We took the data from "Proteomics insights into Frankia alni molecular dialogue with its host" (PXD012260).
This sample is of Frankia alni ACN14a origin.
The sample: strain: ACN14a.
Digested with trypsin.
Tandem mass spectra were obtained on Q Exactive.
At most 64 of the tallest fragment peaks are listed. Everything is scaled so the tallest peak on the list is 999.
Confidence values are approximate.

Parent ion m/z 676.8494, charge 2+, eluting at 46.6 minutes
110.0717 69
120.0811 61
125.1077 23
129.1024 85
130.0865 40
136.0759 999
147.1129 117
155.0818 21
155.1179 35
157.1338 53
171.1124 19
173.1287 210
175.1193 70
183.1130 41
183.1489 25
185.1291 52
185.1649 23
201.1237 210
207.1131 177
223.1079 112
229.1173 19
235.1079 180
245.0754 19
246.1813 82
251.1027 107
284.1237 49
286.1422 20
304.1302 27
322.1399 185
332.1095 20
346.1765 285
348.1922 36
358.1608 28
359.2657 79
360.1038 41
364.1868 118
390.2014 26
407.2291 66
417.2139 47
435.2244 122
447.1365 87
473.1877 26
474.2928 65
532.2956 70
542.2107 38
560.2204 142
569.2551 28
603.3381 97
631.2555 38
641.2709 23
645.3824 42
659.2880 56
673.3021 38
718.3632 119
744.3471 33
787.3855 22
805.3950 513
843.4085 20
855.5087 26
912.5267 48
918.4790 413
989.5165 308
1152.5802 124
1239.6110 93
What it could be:
1) LSYALSDEDLVK (99%)
Modifications: none | Monoisotopic mass: 1351.6871 Da | Precursor mass error: -2.1 ppm | Share of listed intensity explained: 84% | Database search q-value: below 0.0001 | Protein: Aminotransferase (aspC, Q0RRT8) | Location: 375-386 | Neutral mass: 1351.684 Da | Order taken from the database: none
Peak labels: 129.10: y1-H2O, 130.09: y1-NH3, 136.08: immonium Y, 147.11: y1, 157.13: internal AL-CO, 173.13: a2, 183.11: b2-H2O, 185.13: internal AL, 201.12: b2, 207.11: internal YA-CO, 223.11: internal SY-CO, 229.12: internal DL, 235.11: internal YA, 245.08: internal DE, 246.18: y2, 251.10: internal SY, 304.13: internal SYA-H2O, 322.14: internal SYA, 332.11: internal SDE, 346.18: b3-H2O, 348.19: internal YAL, 358.16: internal EDL, 359.27: y3, 360.10: internal DED, 364.19: b3, 407.23: a4, 417.21: b4-H2O, 435.22: b4, 447.14: internal SDED, 473.19: internal DEDL, 474.29: y4, 603.34: y5, 718.36: y6, 787.39: y7-H2O, 805.40: y7, 918.48: y8, 989.52: y9, 1152.58: y10, 1239.61: y11
Further peaks fit a co-eluting peptide: IGDPADPTVTM(ox)GPLISAAQR, charge 3, m/z 676.01; its peaks: 171.11: b2, 175.12: y1, 286.14: b3, 569.26: b6, 855.51: y8, 912.53: y9